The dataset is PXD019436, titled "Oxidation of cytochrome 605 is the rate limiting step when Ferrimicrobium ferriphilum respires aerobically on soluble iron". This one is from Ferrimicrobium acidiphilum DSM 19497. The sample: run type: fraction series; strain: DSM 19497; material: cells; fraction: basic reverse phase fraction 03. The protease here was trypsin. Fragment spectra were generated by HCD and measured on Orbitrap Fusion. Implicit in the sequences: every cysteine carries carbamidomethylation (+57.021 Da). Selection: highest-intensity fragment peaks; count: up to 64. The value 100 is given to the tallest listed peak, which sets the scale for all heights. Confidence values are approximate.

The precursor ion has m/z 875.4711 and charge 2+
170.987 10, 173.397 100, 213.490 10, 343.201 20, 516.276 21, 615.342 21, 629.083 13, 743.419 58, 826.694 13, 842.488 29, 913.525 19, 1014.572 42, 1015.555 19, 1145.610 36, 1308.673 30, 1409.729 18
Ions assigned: 743.419: y8; 842.488: y9 +V; 913.525: y10 +A; 1014.572: y11 +T; 1145.610: y12 +M; 1308.673: y13 +Y; 1409.729: y14 +T; 343.201: VAAT internal
Proposed sequence: VVAATYMTAVGAVGGQVR (confidence 0.90)
Molecular formula: C76H128N22O23S; Calculated monoisotopic mass: 1748.9243 Da; Mass error: +1.9 ppm; Share of listed intensity explained: 55%; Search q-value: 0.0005; Protein's organism: Ferrimicrobium acidiphilum; Neutral mass: 1748.928 Da; Order not fixed by the main ion series: V1-A4, G11-R18